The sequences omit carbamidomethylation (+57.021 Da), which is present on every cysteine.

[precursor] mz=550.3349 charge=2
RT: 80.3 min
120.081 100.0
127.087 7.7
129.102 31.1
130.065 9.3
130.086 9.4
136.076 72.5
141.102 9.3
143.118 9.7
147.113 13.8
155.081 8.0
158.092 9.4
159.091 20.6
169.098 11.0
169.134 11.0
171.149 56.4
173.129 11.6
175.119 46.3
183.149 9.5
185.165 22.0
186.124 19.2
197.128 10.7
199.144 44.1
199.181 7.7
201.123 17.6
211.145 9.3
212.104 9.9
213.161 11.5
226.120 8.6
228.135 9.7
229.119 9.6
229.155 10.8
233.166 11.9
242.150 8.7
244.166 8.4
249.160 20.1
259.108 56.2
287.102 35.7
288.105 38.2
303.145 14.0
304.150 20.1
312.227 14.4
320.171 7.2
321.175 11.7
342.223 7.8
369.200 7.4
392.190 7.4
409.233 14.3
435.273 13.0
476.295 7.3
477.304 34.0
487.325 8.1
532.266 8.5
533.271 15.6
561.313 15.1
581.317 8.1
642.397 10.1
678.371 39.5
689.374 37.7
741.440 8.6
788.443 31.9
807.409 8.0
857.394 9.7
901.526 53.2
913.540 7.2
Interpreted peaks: 175.119 y1, 561.313 y4, 689.374 y5, 788.443 y6, 901.526 y7, 199.144 b2, 312.227 b3, 158.092 y1-NH3, 171.149 a2, 159.091 immonium W
Shortlist:
#1 VVLVQSLWR (high)
Modifications: none
Molecular formula: C52H86N14O12
Calculated mass: 1098.6550 Da
Intensity explained: 27%
Protein match: Myosin type-2 heavy chain 1 (MYO2, A0ABP0DAC1)
Location: 912-920
Order not shown by the fragments: S6-W8

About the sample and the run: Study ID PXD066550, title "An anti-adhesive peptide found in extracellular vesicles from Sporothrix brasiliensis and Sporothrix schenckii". The sample material stems from Sporothrix sp. Extracellular vesicles were isolated from two sporotrichosis agents, Sporothrix brasiliensis and Sporothrix schenckii, grown on solid medium, and their protein cargo was characterised by label-free proteomics to find shared and species-specific components. Three biological replicates per species were run, mostly in technical duplicate. Peptides were generated by digestion with trypsin. Instrument = Orbitrap Exploris 480; fragmentation = HCD.